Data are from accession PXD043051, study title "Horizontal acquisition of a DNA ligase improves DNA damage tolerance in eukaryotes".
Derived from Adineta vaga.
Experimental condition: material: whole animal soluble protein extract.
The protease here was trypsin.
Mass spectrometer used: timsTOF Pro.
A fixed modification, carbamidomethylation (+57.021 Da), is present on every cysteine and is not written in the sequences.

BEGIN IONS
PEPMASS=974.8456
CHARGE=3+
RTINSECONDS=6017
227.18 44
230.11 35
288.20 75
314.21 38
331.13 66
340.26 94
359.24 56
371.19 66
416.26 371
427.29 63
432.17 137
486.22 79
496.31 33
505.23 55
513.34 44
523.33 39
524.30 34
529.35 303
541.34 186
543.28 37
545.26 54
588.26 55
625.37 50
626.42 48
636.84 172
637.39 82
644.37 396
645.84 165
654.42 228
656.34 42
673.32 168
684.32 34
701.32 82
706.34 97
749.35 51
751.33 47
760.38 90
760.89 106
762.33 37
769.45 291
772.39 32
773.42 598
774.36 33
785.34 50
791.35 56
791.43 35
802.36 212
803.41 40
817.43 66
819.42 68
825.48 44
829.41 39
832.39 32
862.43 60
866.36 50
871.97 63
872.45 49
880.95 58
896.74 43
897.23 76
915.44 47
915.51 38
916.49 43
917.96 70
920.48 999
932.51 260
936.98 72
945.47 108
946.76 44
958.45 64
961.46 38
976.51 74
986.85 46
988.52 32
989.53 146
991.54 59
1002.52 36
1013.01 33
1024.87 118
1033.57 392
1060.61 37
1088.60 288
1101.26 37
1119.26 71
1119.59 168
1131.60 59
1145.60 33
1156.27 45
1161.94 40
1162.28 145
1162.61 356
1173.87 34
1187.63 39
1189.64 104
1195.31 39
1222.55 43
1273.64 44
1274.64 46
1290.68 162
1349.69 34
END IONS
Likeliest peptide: unidentified